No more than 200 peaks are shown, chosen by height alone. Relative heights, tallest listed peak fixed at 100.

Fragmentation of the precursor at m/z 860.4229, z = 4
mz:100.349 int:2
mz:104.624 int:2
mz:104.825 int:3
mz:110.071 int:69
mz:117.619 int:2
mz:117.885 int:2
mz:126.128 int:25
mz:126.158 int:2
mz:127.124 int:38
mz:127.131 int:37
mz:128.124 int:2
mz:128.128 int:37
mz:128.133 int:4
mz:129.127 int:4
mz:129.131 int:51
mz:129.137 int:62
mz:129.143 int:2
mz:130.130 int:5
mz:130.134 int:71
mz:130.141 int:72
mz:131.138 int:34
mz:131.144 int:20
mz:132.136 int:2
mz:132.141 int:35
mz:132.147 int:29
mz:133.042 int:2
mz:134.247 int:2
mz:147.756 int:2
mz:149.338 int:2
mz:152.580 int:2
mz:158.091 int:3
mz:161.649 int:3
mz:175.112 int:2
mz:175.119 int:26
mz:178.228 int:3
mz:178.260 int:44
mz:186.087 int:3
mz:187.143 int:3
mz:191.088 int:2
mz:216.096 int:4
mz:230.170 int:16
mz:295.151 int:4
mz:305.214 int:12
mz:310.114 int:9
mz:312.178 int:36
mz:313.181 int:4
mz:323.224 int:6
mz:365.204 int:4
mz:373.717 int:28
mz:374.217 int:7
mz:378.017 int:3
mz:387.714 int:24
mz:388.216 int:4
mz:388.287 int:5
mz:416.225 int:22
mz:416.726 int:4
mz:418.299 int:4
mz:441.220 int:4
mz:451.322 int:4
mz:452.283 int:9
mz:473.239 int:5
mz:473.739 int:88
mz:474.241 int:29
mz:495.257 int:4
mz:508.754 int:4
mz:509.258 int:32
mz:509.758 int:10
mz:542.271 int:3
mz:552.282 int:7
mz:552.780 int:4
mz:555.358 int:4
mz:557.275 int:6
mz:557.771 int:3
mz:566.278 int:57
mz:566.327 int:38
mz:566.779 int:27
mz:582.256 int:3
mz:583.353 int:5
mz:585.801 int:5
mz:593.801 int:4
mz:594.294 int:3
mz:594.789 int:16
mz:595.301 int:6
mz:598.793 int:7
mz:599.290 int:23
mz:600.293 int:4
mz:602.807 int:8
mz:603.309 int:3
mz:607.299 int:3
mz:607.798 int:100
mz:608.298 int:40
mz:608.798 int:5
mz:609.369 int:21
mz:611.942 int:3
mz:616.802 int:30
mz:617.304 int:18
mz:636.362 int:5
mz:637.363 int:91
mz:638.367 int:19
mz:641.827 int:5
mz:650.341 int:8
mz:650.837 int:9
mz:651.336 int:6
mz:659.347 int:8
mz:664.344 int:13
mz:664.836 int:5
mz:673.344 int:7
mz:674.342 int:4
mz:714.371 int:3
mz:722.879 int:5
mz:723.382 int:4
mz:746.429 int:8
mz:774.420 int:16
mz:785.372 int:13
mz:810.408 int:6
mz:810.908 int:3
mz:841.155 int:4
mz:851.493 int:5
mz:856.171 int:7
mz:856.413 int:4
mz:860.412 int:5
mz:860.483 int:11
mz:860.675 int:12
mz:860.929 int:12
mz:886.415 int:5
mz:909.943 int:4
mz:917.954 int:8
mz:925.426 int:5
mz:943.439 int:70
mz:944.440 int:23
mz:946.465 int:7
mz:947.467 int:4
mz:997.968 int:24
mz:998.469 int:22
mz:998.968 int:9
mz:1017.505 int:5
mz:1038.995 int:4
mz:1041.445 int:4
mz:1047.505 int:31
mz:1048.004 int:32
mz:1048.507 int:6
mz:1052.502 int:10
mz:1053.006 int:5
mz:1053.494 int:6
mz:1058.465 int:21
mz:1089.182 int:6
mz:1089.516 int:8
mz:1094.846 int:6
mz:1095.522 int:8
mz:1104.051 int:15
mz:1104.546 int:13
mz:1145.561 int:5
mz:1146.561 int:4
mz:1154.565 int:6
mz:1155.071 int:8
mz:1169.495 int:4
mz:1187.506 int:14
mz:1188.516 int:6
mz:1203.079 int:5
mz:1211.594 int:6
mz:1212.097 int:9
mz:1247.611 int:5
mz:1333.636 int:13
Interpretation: (+304.21)-FNAHGDANTIVC(+57.02)NTK(+304.21)EDGTWGTEHR
How sure: 99%
Modified residues: a TMTpro tag on the N-terminus, carbamidomethylation on C12 and a TMTpro tag on K15
Calculated monoisotopic mass: 3437.6668 Da
Matched intensity: 82%
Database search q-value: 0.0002
Taxon: Mus musculus
Measured neutral mass: 3437.662 Da
Order not fixed by the main ion series: N13-T14
Peak annotations:
110.071,H immonium
126.128,reporter ion
127.124,reporter ion
127.131,reporter ion
128.124,reporter ion
128.128,reporter ion
128.133,reporter ion
129.127,reporter ion
129.131,reporter ion
129.137,reporter ion
129.143,reporter ion
130.130,reporter ion
130.134,reporter ion
130.141,reporter ion
131.138,reporter ion
131.144,reporter ion
132.136,reporter ion
132.141,reporter ion
132.147,reporter ion
133.042,C(cam) immonium
158.091,y1-NH3
175.119,y1
186.087,int NA
216.096,int NT
295.151,y2-NH3
305.214,intact tag
310.114,int HGD
312.178,y2
313.181,y2 iso1
387.714,b4++
388.216,b4++ iso1
416.225,b5++
416.726,b5++ iso1
441.220,y3
452.283,b1
473.739,b6++
474.241,int TIVC(+57.02)
509.258,b7++
509.758,b7++ iso1
542.271,y4
557.275,b8-H2O++
557.771,b8-H2O++ iso1
566.278,b8++
566.327,b2
566.779,b8++ iso1
599.290,y5
600.293,y5 iso1
607.798,b9-H2O++
608.298,b9-H2O++ iso1
608.798,b9-H2O++ iso2
609.369,a3
616.802,b9++
617.304,b9++ iso1
637.363,b3
638.367,b3 iso1
664.344,b10-H2O++
664.836,b10-NH3++
673.344,b10++
714.371,b11-NH3++
722.879,b11++
723.382,b11++ iso1
746.429,a4
774.420,b4
785.372,y6
810.408,y11++
810.908,y11++ iso1
856.171,precursor-NH3++++
886.415,y7
917.954,y13++
925.426,y8-H2O
943.439,y8
944.440,y8 iso1
946.465,b6
947.467,b6 iso1
997.968,y14++
998.469,y14++ iso1
998.968,y14++ iso2
1017.505,b7
1038.995,y15-NH3++
1041.445,y9-NH3
1047.505,y15++
1048.004,y15++ iso1
1048.507,y15++ iso2
1058.465,y9
1095.522,y16-NH3++
1104.051,y16++
1104.546,y16++ iso1
1145.561,y17-H2O++
1154.565,y17++
1155.071,y17++ iso1
1169.495,y10-H2O
1187.506,y10
1188.516,y10 iso1
1203.079,y18-NH3++
1211.594,y18++
1212.097,y18++ iso1

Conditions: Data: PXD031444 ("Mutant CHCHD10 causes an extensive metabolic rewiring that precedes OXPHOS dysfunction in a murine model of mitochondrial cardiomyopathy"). The sample was obtained from Mus musculus. Experimental condition: material: heart. Enzymatic digestion was performed using trypsin. Instrument: Orbitrap Fusion Lumos; fragmentation: HCD.